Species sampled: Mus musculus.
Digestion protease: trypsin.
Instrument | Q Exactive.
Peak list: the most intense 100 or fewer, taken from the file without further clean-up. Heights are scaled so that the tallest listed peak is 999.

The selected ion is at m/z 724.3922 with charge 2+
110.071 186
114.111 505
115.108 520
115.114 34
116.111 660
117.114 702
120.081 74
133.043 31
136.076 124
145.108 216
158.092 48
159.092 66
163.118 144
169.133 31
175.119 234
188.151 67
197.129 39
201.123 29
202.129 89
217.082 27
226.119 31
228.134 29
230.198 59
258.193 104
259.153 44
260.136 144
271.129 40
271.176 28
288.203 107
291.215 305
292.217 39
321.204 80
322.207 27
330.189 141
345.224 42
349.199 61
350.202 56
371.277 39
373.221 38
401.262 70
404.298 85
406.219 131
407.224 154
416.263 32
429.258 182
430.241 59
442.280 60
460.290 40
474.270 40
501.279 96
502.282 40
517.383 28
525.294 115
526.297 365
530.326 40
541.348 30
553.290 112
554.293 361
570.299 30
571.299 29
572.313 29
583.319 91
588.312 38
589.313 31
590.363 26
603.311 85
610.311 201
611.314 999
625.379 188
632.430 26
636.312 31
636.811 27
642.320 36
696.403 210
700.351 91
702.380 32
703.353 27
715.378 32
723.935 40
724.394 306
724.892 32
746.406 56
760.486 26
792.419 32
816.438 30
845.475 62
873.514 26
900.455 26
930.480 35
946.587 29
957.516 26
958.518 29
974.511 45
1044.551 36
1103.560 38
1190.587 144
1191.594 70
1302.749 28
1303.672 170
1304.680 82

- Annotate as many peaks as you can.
  175.119 is y1; 288.203 is y2; 530.326 is y4; 330.189 is y5++; 746.406 is y6; 845.475 is y7; 974.511 is y8; 1103.560 is y9; 1190.587 is y10; 258.193 is b1; 345.224 is b2; 474.270 is b3; 603.311 is b4; 702.380 is b5; 158.092 is y1-NH3; 271.176 is y2-NH3; 900.455 is b7-H2O; 230.198 is a1; 715.378 is parent-H2O++; 724.394 is parent++; 145.108 is cleaved tag; 114.111 is reporter ion; 115.108 is reporter ion; 115.114 is reporter ion; 116.111 is reporter ion; 117.114 is reporter ion; 724.892 is parent++ iso1; 1191.594 is y10 iso1

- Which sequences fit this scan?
  [iTRAQ4plex]-LSEEVSELELR
Posterior probability: 0.99
Runners-up: -

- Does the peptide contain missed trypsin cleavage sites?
  Missed sites: 0.

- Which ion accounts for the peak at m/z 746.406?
  The peak at m/z 746.406 belongs to y6, i.e. the last 6 residues (SELELR), charge 1+.